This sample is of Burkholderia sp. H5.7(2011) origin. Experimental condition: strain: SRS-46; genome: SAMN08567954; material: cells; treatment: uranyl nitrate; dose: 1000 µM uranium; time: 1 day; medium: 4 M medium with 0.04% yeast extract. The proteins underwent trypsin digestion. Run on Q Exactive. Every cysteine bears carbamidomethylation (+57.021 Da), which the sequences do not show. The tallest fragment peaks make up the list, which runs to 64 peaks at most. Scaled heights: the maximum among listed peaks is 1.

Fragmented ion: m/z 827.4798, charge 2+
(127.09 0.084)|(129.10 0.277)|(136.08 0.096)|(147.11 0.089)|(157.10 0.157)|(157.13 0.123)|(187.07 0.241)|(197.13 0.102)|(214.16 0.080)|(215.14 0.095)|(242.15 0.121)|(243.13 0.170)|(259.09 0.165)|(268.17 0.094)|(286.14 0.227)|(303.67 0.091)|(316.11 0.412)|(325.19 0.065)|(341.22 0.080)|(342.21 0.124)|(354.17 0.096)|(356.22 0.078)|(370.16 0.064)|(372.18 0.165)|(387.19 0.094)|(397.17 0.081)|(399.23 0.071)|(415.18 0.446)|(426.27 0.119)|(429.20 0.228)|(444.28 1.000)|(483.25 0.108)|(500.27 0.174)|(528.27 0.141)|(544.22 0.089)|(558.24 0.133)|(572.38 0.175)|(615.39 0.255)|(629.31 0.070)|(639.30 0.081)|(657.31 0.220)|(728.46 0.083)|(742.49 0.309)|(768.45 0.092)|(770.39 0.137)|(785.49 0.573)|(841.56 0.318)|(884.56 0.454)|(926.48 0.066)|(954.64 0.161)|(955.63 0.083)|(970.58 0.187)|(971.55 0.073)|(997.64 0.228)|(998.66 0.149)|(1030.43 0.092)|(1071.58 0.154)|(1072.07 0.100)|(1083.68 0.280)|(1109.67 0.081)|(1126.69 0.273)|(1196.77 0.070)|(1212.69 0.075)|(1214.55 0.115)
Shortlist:
1. VGEEIEIVGIK[Carbamyl]PTVK (90%)
Formula: C74H128N18O24
Calculated monoisotopic mass: 1652.9349 Da
Matched intensity: 64%
Backbone bonds with an ion: 11 of 14
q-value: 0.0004
Observed mass: 1652.945 Da
Order not fixed by the main ion series: V1-G2, P12-V14
Annotated peaks:
129.10 a2
147.11 y1
157.10 b2
187.07 int. GE
215.14 int. EI-CO
243.13 int. EI
259.09 int. EE
286.14 b3
316.11 int. GEE
342.21 int. GIK[Carbamyl]
354.17 int. EEI-H2O
356.22 int. IEI
372.18 int. EEI
387.19 a4
397.17 b4-H2O
399.23 int. EIVG
415.18 b4
426.27 y4-H2O
429.20 int. GEEI
444.28 y4
500.27 a5
528.27 b5
615.39 y5
629.31 a6
639.30 b6-H2O
657.31 b6
728.46 y6
785.49 y7
884.56 y8
926.48 b9
997.64 y9
1109.67 y10-NH3
1126.69 y10